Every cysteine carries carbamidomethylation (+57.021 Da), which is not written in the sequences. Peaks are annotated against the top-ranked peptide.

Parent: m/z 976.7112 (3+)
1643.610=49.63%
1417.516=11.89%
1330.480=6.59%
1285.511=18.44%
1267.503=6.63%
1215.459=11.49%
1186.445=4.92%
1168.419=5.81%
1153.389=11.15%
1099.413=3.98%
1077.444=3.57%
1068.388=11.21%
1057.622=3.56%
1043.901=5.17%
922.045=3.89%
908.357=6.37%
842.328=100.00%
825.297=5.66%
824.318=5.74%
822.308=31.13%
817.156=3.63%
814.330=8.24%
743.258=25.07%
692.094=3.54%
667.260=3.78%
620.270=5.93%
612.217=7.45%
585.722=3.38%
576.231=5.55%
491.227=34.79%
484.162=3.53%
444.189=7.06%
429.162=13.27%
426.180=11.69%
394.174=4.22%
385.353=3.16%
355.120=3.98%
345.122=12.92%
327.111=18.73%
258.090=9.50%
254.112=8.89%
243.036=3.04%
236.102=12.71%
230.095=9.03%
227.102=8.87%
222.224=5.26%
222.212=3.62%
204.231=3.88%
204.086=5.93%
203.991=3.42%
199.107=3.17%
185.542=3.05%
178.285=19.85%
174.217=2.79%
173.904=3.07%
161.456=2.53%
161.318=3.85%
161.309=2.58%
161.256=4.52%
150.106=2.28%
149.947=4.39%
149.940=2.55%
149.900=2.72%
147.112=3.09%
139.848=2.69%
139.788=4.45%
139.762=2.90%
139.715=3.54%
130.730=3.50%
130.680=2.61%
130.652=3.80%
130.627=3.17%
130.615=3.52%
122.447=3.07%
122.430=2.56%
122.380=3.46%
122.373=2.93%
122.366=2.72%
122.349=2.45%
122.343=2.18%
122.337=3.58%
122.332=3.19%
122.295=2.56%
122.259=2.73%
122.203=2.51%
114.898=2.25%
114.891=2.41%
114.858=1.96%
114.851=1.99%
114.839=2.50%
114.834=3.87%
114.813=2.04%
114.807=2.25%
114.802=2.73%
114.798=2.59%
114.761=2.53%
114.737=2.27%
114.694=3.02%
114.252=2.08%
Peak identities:
  147.112 y(1)
  394.174 y(3)
  491.227 y(4)
  620.270 y(5)
  908.357 y(7)
  1068.388 y(8)
  1215.459 y(9)
  1330.480 y(10)
  1417.516 y(11)
  1643.610 y(13)
  822.308 y(13)^2
  1043.901 y(17)^2
  355.120 b(3)
  484.162 b(4)
  612.217 b(5)
  743.258 b(6)
  842.328 b(7)
  1099.413 b(9)
  1186.445 b(10)
  1285.511 b(11)
  824.318 b(7)-H2O
  825.297 b(7)-NH3
  1267.503 b(11)-H2O
  814.330 a(7)
  199.107 internal PE-CO
  227.102 internal PE
  230.095 internal PC-CO
  258.090 internal PC
  327.111 internal PCS-H2O
  345.122 internal PCS
  429.162 internal PESD
  444.189 internal VPCS
  576.231 internal PESDF
Candidate: CGHEQMVPCSVPESDFCCQEPCSK (99%)
Formula: C116H178N34O43S6 | Calculated monoisotopic mass: 2927.1111 Da | Mass error: +0.2 ppm | Share of listed intensity explained: 64% | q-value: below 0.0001 | Organism: Homo sapiens | Observed mass: 2927.112 Da | Residues whose order the peaks leave open: C1-H3, P8-C9, P12-E13, C18-Q19, C22-S23

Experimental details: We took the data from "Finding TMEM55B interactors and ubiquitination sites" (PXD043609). The sample was obtained from Homo sapiens. Sample details: strain: U2OS; material: cells; genotype: overexpression of TMEM55B-GFP; extract: GFP immunoprecipitation, gel bands. Protease for the digest: trypsin. These are HCD spectra acquired on Orbitrap Fusion Lumos.